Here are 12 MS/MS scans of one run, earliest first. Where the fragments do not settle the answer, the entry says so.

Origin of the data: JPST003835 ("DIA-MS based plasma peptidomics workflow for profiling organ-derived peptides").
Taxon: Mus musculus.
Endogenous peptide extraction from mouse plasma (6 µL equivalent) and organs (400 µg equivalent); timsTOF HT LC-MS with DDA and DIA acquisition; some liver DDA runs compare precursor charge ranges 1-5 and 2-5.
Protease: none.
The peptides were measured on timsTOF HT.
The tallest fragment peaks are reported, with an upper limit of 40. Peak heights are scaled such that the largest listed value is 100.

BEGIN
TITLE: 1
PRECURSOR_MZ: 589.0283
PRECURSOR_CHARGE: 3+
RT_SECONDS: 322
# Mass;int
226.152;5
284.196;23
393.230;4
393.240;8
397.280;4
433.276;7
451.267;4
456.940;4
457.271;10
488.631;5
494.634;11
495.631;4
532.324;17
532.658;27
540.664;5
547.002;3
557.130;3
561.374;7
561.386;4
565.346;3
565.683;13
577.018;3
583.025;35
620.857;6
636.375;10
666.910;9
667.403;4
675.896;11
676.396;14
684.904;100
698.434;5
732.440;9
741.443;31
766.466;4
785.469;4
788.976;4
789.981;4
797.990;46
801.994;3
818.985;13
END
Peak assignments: b(3) = 284.20 | y(7)^2 = 393.23 | b(4) = 397.28 | y(4) = 433.28 | y(13)^3 = 494.63 | y(14)^3 = 532.32 | y(14)^3 M+1 = 532.66 | y(5) = 561.37 | y(15)^3 = 565.35 | parent-H2O^3 = 583.03 | y(11)^2 = 636.38 | b(12)^2 = 666.91 | y(12)-H2O^2 = 675.90 | y(12)-NH3^2 = 676.40 | y(12)^2 = 684.90 | y(6) = 698.43 | y(13)-H2O^2 = 732.44 | y(13)^2 = 741.44 | b(14)^2 = 766.47 | y(7) = 785.47 | y(14)-H2O^2 = 788.98 | y(14)^2 = 797.99
Best match: AVLLPKKTESHKAKSK - confident
Mods: none | Formula: C79H141N23O22 | Calculated mass: 1764.0622 Da | Order not shown by the fragments: K6-E9, A13-K14, S15-K16

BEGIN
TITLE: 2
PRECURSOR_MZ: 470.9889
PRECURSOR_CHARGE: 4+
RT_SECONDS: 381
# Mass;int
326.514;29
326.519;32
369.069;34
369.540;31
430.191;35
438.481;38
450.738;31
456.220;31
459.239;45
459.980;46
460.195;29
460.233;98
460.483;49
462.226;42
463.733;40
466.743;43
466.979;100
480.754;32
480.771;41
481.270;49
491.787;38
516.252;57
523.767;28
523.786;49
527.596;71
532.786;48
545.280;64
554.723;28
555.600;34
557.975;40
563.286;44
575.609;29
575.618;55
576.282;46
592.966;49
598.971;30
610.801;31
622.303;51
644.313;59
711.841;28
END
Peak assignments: y(8)^3 = 326.52 | b(5) = 459.24 | y(8)-NH3^2 = 480.75 | b(6) = 516.25 | y(14)^3 = 527.60 | y(9)-NH3^2 = 545.28 | y(10)-NH3^2 = 610.80 | b(7) = 644.31 | b(14)^2 = 711.84
Best match: SGRGTGQMEGRFTGQRR - fairly confident
Mods: none | Formula: C74H125N31O25S | Calculated mass: 1879.9184 Da | Order not shown by the fragments: S1-R3, G4-T5, M8-E9, G10-G14, Q15-R17

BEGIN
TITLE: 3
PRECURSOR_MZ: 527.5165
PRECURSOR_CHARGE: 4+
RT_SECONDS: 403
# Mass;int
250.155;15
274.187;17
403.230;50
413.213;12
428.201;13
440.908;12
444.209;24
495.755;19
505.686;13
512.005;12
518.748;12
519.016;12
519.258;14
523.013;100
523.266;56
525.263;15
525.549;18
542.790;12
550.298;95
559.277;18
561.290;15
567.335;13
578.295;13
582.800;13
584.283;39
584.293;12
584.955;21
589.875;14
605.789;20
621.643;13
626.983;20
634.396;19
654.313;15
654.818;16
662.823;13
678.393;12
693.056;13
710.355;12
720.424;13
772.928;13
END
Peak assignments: y(2) = 274.19 | y(3) = 403.23 | internal KGEE = 444.21 | y(8)-NH3^2 = 495.76 | parent-H2O^4 = 523.01 | parent-H2O^4 M+1 = 523.27 | b(5)-H2O = 525.26 | y(4) = 550.30 | y(9)^2 = 561.29 | y(15)^3 = 584.28 | b(11)-H2O^2 = 605.79 | y(16)^3 = 626.98 | y(11)^2 = 654.31 | y(11)^2 M+1 = 654.82 | y(5) = 678.39
Best match: EVKGEEKGENQNSKFEVR - fairly confident
Mods: none | Formula: C88H143N27O33 | Calculated mass: 2106.0342 Da | Order not shown by the fragments: E1-V2, G4-K7, G8-E9, N10-S13, V17-R18

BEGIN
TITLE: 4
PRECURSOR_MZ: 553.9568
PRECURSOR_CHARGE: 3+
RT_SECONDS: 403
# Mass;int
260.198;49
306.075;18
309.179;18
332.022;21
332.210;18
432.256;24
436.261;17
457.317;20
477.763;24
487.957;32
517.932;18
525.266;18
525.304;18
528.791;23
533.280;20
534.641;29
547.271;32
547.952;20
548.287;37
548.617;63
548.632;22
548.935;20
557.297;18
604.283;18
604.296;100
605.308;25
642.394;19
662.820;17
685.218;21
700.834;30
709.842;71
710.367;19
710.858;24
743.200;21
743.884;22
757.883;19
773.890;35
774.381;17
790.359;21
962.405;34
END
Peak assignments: y(2) = 260.20 | b(4) = 457.32 | b(10)^2 = 528.79 | y(5) = 547.27 | parent-H2O^3 = 547.95 | parent-NH3^3 = 548.29 | parent-NH3^3 M+1 = 548.62 | b(11)^2 = 557.30 | y(6) = 604.30 | b(14)^2 = 700.83 | y(14)^2 = 709.84 | y(15)^2 = 773.89 | y(8) = 790.36 | y(10) = 962.41
Best match: IKKSIQGDGEGDGDLK - confident
Mods: none | Formula: C69H118N20O27 | Calculated mass: 1658.8475 Da | Order not shown by the fragments: K3-S4, I5-Q6, G7-D8, G9-E10, D12-D14, L15-K16

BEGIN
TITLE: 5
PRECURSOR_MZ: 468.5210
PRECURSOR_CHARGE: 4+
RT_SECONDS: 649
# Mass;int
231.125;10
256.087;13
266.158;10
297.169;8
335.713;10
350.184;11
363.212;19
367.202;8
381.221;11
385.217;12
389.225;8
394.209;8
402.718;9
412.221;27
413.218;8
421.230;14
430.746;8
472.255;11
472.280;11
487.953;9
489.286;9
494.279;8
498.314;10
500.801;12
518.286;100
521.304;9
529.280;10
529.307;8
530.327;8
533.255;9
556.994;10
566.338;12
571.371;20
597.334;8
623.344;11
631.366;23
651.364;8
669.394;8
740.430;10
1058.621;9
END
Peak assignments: internal PKH = 363.21 | internal AANK = 385.22 | b(4)-NH3 = 412.22 | y(3) = 421.23 | y(4) = 518.29 | y(9)^2 = 529.31 | y(5) = 631.37
Best match: QAKTLNSAANKLIPKHH - fairly confident
Mods: none | Formula: C82H139N27O23 | Calculated mass: 1870.0537 Da | Order not shown by the fragments: Q1-A8, A9-L12, K15-H17

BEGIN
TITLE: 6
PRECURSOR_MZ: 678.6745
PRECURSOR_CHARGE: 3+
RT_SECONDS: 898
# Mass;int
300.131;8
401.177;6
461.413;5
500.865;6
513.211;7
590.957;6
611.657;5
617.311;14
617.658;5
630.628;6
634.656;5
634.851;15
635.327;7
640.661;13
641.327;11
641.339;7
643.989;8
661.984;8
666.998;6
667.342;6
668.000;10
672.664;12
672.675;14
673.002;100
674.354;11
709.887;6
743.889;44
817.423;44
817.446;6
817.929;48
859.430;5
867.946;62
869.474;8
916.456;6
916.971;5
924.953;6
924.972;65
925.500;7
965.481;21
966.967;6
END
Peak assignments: b(3) = 300.13 | b(4) = 401.18 | y(10)^2 = 634.85 | y(16)^3 = 640.66 | parent-H2O^3 = 672.68 | parent-NH3^3 = 673.00 | y(12)^2 = 743.89 | y(13)^2 = 817.42 | y(13)^2 M+1 = 817.93 | y(14)-NH3^2 = 859.43 | y(14)^2 = 867.95 | y(15)-NH3^2 = 916.46 | y(15)^2 = 924.97
Best match: NANTFMSPQQRWRAKAQ - fairly confident
Mods: none | Formula: C87H136N30O25S | Calculated mass: 2033.0014 Da | Order not shown by the fragments: M6-S7, P8-Q17

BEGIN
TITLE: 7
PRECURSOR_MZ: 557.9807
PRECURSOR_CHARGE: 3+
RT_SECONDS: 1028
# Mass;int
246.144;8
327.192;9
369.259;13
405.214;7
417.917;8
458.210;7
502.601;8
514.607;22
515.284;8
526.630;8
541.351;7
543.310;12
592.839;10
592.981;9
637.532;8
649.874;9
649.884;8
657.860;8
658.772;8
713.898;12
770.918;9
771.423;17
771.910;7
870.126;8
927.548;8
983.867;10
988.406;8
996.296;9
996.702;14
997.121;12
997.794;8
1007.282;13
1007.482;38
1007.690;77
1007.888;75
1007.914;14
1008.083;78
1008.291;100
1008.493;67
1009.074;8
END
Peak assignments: y(2) = 246.14 | b(3) = 369.26 | b(5) = 541.35 | b(10)^2 = 592.84 | b(12)^2 = 713.90 | b(13)^2 = 770.92 | b(13)^2 M+1 = 771.42
Best match: RVLTAEEKKELENL - fairly confident
Mods: none | Formula: C72H126N20O25 | Calculated mass: 1670.9203 Da | Order not shown by the fragments: R1-L3, T4-A5, E6-E10, L11-E12

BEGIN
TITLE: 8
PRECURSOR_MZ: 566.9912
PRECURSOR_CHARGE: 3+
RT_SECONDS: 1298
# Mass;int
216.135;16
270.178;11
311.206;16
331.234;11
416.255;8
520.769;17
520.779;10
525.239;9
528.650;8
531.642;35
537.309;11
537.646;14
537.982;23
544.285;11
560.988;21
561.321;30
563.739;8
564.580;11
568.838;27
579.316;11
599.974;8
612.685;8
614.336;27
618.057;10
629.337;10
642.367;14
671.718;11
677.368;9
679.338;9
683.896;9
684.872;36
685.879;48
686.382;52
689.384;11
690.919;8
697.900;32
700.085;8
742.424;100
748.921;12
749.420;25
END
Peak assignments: b(2) = 216.14 | b(3)-H2O = 311.21 | y(3) = 331.23 | b(4) = 416.26 | y(14)^3 = 537.98 | b(9)^2 = 544.29 | parent-H2O^3 = 560.99 | parent-NH3^3 = 561.32 | y(11)^2 = 642.37 | y(12)-NH3^2 = 677.37 | b(12)^2 = 684.87 | y(12)^2 = 685.88 | y(12)^2 M+1 = 686.38 | y(13)^2 = 742.42 | b(13)^2 = 748.92
Best match: SKLSSWQRNPALKLA - fairly confident
Mods: none | Formula: C76H127N23O21 | Calculated mass: 1697.9577 Da | Order not shown by the fragments: S5-N9, P10-L12, L14-A15

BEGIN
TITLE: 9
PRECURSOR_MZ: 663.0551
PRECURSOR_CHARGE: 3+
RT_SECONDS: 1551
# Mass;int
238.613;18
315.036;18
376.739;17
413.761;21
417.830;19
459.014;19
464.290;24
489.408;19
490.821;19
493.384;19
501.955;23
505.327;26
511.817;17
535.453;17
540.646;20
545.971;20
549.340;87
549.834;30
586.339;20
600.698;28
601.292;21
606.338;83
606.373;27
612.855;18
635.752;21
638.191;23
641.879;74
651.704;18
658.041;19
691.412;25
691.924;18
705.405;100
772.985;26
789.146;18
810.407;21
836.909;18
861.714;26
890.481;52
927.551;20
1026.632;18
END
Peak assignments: b(7)^2 = 413.76 | b(8)^2 = 464.29 | b(10)^2 = 549.34 | y(5) = 606.34 | b(12)^2 = 641.88 | b(13)^2 = 691.41 | y(6) = 705.41 | y(8) = 890.48 | b(9) = 1026.63
Best match: KKNKDIVTVANAVFLRNG - fairly confident
Mods: none | Formula: C88H151N27O25 | Calculated mass: 1986.1374 Da | Order not shown by the fragments: K1-V7, N11-A12, F14-G18

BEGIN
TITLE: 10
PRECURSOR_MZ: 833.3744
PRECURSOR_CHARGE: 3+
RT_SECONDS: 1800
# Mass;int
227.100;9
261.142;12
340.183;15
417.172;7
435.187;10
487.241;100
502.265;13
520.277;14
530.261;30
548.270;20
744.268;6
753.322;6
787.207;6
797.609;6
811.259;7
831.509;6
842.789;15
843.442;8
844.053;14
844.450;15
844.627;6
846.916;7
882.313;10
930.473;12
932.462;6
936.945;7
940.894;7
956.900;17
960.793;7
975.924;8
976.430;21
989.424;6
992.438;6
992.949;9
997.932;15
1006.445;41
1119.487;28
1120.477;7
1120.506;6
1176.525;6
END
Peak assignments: internal PE = 227.10 | y(2) = 261.14 | internal PEI = 340.18 | b(4)-H2O = 417.17 | b(4) = 435.19 | y(4) = 487.24 | a(5) = 520.28 | b(5)-H2O = 530.26 | b(5) = 548.27 | y(7) = 843.44 | y(8) = 930.47 | b(17)^2 = 956.90 | y(17)^2 = 975.92 | b(9) = 976.43 | b(18)-NH3^2 = 997.93 | b(18)^2 = 1006.45 | b(20)^2 = 1119.49
Best match: FAESLPSDEEGENYSKEVPEIE - fairly confident
Mods: none | Formula: C108H160N24O44 | Calculated mass: 2497.1020 Da | Order not shown by the fragments: F1-S4, P6-E9, E10-Y14, K16-E17, P19-E20, I21-E22

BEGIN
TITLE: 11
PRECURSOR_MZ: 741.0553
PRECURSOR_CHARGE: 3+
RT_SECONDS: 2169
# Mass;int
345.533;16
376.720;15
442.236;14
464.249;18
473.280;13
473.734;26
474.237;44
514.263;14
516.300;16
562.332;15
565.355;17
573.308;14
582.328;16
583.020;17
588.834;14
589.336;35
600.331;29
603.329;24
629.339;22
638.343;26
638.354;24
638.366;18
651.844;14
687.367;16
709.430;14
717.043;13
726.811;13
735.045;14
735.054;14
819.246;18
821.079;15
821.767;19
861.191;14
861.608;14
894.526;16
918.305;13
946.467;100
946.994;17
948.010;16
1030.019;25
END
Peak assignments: b(9)-NH3^2 = 464.25 | y(8)^2 = 473.73 | internal LDER = 514.26 | b(6)-H2O = 582.33 | b(6) = 600.33 | b(12)-H2O^2 = 629.34 | b(12)^2 = 638.35 | b(7) = 687.37 | parent-H2O^3 = 735.05 | y(8) = 946.47 | y(17)^2 = 946.99
Best match: [Acetyl]-SAKSAISKEIFAPLDERM[Oxidation]LG - tentative

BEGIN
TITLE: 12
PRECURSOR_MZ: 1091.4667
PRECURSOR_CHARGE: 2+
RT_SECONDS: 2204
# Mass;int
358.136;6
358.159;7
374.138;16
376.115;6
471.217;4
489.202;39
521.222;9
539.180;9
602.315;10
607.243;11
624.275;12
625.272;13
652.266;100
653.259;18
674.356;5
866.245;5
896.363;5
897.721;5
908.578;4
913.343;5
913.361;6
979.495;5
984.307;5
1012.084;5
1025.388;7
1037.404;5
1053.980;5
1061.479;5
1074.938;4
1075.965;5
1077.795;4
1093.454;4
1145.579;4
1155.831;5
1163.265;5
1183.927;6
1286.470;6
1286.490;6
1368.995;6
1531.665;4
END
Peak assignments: internal NGGE = 358.14 | internal DEL = 358.16 | internal PM[Oxidation]E = 374.14 | b(3) = 376.12 | b(4) = 489.20 | internal DELY = 521.22 | y(6) = 602.32 | b(5) = 652.27 | b(7) = 896.36 | b(8) = 1025.39
Best match: MDELYPM[Oxidation]EPEEEANGGEIL - fairly confident
Mods: oxidation on M7 | Formula: C92H140N20O37S2 | Calculated mass: 2180.9130 Da | Order not shown by the fragments: M1-E3, P6-M7, P9-A13, N14-L19